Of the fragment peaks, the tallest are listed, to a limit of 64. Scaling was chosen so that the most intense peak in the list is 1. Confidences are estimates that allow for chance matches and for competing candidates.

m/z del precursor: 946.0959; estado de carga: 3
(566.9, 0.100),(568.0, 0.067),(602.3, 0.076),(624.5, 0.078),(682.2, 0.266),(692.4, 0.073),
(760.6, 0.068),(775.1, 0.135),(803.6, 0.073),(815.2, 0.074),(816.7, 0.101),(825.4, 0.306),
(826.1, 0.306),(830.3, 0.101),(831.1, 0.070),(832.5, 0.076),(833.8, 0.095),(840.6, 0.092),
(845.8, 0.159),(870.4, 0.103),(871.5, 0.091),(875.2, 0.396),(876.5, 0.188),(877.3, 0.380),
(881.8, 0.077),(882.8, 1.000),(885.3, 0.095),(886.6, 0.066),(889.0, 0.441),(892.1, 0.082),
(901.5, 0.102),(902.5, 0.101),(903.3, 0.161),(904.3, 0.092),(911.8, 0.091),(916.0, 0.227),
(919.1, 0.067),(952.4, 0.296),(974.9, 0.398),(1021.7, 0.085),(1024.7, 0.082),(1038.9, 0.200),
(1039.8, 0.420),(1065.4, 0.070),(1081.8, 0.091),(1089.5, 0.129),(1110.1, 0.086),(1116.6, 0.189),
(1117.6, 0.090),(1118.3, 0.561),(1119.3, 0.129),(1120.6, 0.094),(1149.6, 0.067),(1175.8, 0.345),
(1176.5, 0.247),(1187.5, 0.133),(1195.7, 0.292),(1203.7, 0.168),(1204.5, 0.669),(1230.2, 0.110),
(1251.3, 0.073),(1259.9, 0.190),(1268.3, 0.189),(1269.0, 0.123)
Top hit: [Acetyl]-MQQGDGTEAQVTWDDQQNINRFGR
Match confidence: 0.99
Other contenders: none found
Mods: acetylation on the N-terminus
Monoisotopic mass: 2835.2631 Da
Cleavages seen: 13 of 23
Residues whose order the peaks leave open: M1-Q2, A9-Q10, W13-D14, N18-R24
Peak annotations: 876.5 (y7), 566.9 (y9^2+ +QQ), 624.5 (y10^2+ +D), 775.1 (y12^2+ +WD), 825.4 (y13^2+ +T), 875.2 (y14^2+ +V), 974.9 (y16^2+ +AQ), 1038.9 (y17^2+ +E), 1089.5 (y18^2+ +T), 1118.3 (y19^2+ +G), 1175.8 (y20^2+ +D), 1204.5 (y21^2+ +G), 1268.3 (y22^2+ +Q), 602.3 (b5), 1187.5 (b11)

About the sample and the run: The study's record names Triticum aestivum and [Pennisetum] glaucum subsp. monodii. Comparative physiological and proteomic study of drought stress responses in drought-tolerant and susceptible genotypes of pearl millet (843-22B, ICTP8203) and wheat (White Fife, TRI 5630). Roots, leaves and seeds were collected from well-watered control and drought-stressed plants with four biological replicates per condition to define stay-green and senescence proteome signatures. Conditions of this sample: extract: total protein, SDS-PAGE pre-fractionated, in-gel tryptic digest. enzyme=trypsin. Fragmentation: CID; instrument: LTQ Orbitrap Elite. The fragment scans are low resolution (about ±0.5 m/z).